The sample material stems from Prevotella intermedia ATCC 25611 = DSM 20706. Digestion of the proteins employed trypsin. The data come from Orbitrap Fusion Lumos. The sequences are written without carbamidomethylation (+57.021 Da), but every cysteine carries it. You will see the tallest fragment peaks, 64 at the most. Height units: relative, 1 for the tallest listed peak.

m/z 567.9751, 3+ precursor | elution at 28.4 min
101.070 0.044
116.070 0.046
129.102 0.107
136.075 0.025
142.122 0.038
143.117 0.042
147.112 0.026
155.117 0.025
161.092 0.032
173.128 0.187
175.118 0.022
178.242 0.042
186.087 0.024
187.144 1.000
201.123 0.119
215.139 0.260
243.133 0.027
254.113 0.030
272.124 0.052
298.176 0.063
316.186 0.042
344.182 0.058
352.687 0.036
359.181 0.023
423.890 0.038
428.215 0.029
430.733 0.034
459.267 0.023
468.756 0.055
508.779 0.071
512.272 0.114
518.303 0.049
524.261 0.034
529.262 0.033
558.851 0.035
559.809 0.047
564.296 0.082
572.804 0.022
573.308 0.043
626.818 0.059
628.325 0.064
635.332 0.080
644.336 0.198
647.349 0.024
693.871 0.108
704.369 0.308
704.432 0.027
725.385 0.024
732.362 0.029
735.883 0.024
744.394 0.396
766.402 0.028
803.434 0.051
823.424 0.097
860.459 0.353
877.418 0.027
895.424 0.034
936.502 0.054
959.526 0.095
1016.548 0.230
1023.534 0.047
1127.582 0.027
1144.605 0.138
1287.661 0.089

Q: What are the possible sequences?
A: TITVE(+14.02)QGVGVGETNRK [0.90]

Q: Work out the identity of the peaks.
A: 101.070 [imm(Q)] | 129.102 [y1-H2O] | 147.112 [y1] | 173.128 [internal TV-CO] | 186.087 [internal QG] | 187.144 [a2] | 201.123 [internal TV] | 215.139 [b2] | 243.133 [internal VE(+14.02)] | 254.113 [internal E(+14.02)Q-H2O] | 272.124 [internal E(+14.02)Q] | 298.176 [b3-H2O] | 316.186 [b3] | 344.182 [internal TVE(+14.02)] | 352.687 [y6^2+] | 428.215 [internal VE(+14.02)QG] | 430.733 [y8^2+] | 508.779 [y10^2+] | 518.303 [y4] | 564.296 [y11-NH3^2+] | 572.804 [y11^2+] | 635.332 [y12-H2O^2+] | 644.336 [y12^2+] | 647.349 [y5] | 693.871 [y13^2+] | 704.369 [y6] | 725.385 [b7-H2O] | 735.883 [y14-NH3^2+] | 744.394 [y14^2+] | 803.434 [y7] | 860.459 [y8] | 959.526 [y9] | 1016.548 [y10] | 1127.582 [y11-NH3] | 1144.605 [y11] | 1287.661 [y12]

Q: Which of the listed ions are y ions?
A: y1, y4, y5, y6, y7, y8, y9, y10, y11, y12, y13 and y14.

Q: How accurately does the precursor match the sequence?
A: theoretical_mz=567.9758; error=-1.3 ppm.

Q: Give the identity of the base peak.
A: mz=187.144; ion=a2; description=the first 2 residues (TI), charge 1+, minus CO

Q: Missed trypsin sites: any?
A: Yes; the enzyme missed 1, after R15.